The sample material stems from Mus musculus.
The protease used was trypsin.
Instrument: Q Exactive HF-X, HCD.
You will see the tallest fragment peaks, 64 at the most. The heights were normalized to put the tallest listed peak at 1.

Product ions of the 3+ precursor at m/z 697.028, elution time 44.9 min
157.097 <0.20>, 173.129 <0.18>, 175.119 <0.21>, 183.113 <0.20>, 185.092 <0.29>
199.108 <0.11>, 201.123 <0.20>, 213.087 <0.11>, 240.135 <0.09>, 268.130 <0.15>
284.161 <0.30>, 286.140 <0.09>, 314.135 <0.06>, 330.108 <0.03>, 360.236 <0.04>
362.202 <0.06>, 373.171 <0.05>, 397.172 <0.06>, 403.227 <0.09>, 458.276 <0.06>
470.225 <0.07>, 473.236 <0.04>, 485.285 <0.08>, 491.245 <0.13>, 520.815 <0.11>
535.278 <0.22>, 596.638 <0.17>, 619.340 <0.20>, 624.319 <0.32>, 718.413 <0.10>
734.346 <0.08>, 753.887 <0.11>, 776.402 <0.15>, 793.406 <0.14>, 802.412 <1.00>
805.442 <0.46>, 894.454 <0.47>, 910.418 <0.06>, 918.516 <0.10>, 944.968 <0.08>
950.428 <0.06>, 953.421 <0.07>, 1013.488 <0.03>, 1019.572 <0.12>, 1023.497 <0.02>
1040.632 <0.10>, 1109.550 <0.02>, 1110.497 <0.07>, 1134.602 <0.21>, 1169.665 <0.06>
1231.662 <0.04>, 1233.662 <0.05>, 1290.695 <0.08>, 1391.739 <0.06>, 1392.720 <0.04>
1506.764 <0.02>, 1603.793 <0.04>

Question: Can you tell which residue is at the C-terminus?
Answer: K, that is, lysine.

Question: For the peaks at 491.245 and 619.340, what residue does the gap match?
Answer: The step is 128.095; lysine (K) has residue mass 128.095 and matches it.

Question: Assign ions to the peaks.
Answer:
y3 +QSK	362.202
y4 +E	491.245
y5 +K	619.340
y6 +V	718.413
y7 +S	805.442
y7²⁺	403.227
y8 +I	918.516
y9 +T	1019.572
y10 +D	1134.602
y11 +V	1233.662
y12 +G	1290.695
y13 +T	1391.739
y14 +D	1506.764
y14²⁺	753.887
y15²⁺ +P	802.412
y17²⁺ +PS	894.454
y17³⁺	596.638
y18²⁺ +T	944.968
b2 +LS	201.123
y4-H2O	473.236
y15-H2O²⁺	793.406
b2-H2O	183.113
b3-H2O	284.161
a2	173.129
GV internal	157.097
PS internal	185.092
TP internal	199.108
PD internal	213.087
STP-H2O internal	268.130
STP internal	286.140
PDT internal	314.135
STPS internal	373.171
PSPD internal	397.172
PDTGV internal	470.225

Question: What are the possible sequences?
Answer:
* LSTPSPDTGVDTISVKEQSK (99%)